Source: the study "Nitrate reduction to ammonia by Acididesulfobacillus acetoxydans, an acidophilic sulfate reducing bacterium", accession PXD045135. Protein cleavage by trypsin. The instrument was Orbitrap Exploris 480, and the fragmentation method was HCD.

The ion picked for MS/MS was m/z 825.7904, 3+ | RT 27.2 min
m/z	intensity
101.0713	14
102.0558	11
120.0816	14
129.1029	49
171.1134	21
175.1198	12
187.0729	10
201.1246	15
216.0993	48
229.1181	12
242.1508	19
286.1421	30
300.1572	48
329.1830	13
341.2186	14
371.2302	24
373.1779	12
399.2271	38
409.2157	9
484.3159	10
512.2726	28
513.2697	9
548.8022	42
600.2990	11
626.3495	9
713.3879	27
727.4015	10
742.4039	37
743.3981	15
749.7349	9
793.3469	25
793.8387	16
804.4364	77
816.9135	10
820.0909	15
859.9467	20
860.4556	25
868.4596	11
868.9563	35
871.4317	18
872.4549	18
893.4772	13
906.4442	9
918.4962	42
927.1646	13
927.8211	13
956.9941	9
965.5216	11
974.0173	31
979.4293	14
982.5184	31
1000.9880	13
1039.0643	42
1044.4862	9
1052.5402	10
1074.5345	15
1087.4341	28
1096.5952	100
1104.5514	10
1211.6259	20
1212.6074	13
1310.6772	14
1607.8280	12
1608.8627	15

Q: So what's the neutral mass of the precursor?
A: From (m/z − 1.00728) × 3 we get 2474.349 Da.

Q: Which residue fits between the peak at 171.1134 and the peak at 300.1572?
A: They sit 129.0438 apart, and that matches glutamate (E) (residue mass 129.0426).

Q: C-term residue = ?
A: Residue: arginine (R).

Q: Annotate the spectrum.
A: 175.1198 (y1) | 409.2157 (y3) | 742.4039 (y6) | 1096.5952 (y9) | 548.8022 (y9++) | 1211.6259 (y10) | 1310.6772 (y11) | 804.4364 (y14++) | 868.9563 (y15++) | 918.4962 (y16++) | 982.5184 (y17++) | 1039.0643 (y18++) | 171.1134 (b2) | 300.1572 (b3) | 399.2271 (b4) | 965.5216 (b9) | 859.9467 (y15-H2O++) | 974.0173 (y17-NH3++) | 371.2302 (a4) | 187.0729 (GE internal) | 201.1246 (SI internal) | 229.1181 (EV internal) | 242.1508 (LQ internal) | 286.1421 (GEV internal) | 341.2186 (VLQ internal) | 512.2726 (PSIVD internal) | 101.0713 (immonium Q) | 102.0558 (immonium E) | 120.0816 (immonium F) | 860.4556 (y15-H2O++ isotope)

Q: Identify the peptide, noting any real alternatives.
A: IGEVLQVEPSIVDPKEPVHFSR (confident)

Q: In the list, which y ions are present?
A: y1, y3, y6, y9, y10, y11, y14, y15, y16, y17 and y18.

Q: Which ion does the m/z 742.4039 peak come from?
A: m/z 742.4039 corresponds to y6, i.e. the last 6 residues (PVHFSR), charge 1+.